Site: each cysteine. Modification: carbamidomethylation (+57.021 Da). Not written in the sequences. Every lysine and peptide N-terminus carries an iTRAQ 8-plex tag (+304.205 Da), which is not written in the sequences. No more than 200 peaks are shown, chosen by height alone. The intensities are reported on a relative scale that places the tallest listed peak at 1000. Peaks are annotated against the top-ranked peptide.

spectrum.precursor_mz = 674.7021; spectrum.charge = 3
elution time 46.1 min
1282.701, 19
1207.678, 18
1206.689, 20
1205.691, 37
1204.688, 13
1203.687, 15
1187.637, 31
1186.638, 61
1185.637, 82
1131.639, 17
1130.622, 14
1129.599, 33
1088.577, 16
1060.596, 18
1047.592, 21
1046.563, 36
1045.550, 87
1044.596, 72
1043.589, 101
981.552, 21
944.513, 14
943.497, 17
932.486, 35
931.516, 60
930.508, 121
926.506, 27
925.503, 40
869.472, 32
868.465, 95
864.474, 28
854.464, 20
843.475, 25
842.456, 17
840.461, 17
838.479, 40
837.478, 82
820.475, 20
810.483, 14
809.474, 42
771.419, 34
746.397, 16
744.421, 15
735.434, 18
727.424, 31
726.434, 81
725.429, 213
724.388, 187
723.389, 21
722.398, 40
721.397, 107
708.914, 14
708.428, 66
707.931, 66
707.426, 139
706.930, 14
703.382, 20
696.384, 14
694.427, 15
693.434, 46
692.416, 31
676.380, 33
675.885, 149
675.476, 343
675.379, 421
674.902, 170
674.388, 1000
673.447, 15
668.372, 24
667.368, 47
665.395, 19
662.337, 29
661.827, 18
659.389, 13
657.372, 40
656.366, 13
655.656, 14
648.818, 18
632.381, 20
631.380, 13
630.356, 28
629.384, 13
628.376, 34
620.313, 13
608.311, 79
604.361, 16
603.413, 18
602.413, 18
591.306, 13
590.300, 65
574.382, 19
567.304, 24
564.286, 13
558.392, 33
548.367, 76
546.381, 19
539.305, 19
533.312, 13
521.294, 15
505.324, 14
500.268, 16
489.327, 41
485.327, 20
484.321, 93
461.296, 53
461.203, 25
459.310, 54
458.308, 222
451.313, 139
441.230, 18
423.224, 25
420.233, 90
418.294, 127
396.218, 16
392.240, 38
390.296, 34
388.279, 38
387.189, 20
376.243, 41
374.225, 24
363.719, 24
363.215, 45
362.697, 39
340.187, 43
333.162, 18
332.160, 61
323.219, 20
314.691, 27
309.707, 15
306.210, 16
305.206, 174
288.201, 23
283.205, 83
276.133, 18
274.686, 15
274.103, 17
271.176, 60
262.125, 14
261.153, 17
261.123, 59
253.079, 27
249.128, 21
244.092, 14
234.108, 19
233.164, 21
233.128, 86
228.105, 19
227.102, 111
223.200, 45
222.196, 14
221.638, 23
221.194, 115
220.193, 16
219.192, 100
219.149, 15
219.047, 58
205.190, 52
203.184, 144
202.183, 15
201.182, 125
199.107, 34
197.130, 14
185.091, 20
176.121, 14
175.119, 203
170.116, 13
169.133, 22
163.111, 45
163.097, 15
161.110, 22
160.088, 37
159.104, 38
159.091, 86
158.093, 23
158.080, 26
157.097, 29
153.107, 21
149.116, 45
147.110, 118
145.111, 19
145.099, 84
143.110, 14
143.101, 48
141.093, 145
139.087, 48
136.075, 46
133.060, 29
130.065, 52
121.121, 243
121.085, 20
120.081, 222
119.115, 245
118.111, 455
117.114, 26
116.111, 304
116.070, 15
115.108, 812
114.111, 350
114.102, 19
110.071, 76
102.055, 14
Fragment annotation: 102.055 immonium E | 114.102 reporter ion | 114.111 reporter ion | 115.108 reporter ion | 116.111 reporter ion | 117.114 reporter ion | 118.111 reporter ion | 119.115 reporter ion | 121.121 reporter ion | 136.075 immonium Y | 158.093 y1-NH3 | 175.119 y1 | 176.121 y1 isotope | 271.176 y2-NH3 | 288.201 y2 | 314.691 y6(2+) | 332.160 internal-PYA | 333.162 internal-PYA isotope | 363.215 y7(2+) | 363.719 y7(2+) isotope | 392.240 b1 | 423.224 internal-EPPV | 461.203 internal-PYAE | 521.294 b2-H2O | 539.305 b2 | 628.376 y6 | 629.384 y6 isotope | 667.368 b3 | 668.372 b3 isotope | 707.426 y7-H2O | 708.428 y7-H2O isotope | 724.388 b4 | 725.429 y7 | 726.434 y7 isotope | 809.474 a5 | 810.483 a5 isotope | 837.478 b5 | 838.479 b5 isotope | 854.464 y8 | 925.503 y9 | 926.506 y9 isotope | 1088.577 y10 | 1185.637 y11 | 1186.638 y11 isotope | 1187.637 y11 2nd isotope
Assignment: SFQGIPYAEPPVGSLR
ID confidence: high
Alternatives: none close
Modifications: only the fixed ones; Chemical formula: C86[13C]7H144N23[15N]O26; Calculated mass: 2021.0889 Da; Mass error: -2.2 ppm; Cleavages seen: 12 of 15; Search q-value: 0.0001; Order not shown by the fragments: P11-S14

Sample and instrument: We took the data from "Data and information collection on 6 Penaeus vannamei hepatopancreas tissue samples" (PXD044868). The sample analysed here came from Penaeus vannamei. Sample details: material: hepatopancreas; treatment: white spot syndrome virus infection; time: 12 h post infection. The proteins had been digested by trypsin. Instrument used: Q Exactive HF.